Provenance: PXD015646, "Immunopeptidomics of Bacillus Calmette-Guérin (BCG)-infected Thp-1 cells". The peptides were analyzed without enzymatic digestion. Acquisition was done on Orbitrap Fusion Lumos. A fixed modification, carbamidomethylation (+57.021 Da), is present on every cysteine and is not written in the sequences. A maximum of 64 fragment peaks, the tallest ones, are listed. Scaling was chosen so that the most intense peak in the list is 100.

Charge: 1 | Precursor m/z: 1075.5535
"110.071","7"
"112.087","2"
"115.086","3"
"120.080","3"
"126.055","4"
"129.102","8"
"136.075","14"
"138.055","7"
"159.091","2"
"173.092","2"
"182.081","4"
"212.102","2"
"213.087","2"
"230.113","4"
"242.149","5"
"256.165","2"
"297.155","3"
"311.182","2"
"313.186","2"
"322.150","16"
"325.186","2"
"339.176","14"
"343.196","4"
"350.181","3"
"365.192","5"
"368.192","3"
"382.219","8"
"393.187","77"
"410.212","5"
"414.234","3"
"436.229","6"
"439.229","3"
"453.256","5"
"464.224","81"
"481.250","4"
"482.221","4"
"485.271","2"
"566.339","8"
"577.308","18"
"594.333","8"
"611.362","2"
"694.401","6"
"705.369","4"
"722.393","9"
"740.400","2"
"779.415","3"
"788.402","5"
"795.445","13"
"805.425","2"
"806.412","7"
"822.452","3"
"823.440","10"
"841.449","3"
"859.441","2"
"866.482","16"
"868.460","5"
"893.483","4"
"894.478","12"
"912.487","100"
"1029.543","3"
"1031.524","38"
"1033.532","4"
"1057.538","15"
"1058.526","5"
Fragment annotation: y1 at 182.081 | y4 at 482.221 | y8 at 893.483 | b3 at 339.176 | b4 at 410.212 | b5 at 481.250 | b6 at 594.333 | b7 at 722.393 | b8 at 823.440 | b9 at 894.478 | b5-NH3 at 464.224 | b6-NH3 at 577.308 | b7-NH3 at 705.369 | b8-H2O at 805.425 | b8-NH3 at 806.412 | a3 at 311.182 | a4 at 382.219 | a5 at 453.256 | a6 at 566.339 | a7 at 694.401 | a8 at 795.445 | a9 at 866.482 | parent-H2O at 1057.538 | parent-NH3 at 1058.526 | internal AAL at 256.165 | internal ALQ at 313.186 | internal LQT-H2O at 325.186 | internal LQT at 343.196 | internal ALQT at 414.234 | R-NH3 immonium at 112.087 | Y immonium at 136.075
Proposed sequence: [Gln->pyro-Glu]-QARAALQTAY - almost certain
PTMs: cyclisation to pyroglutamate on the N-terminus; Monoisotopic mass: 1074.5458 Da; Share of listed intensity explained: 47%; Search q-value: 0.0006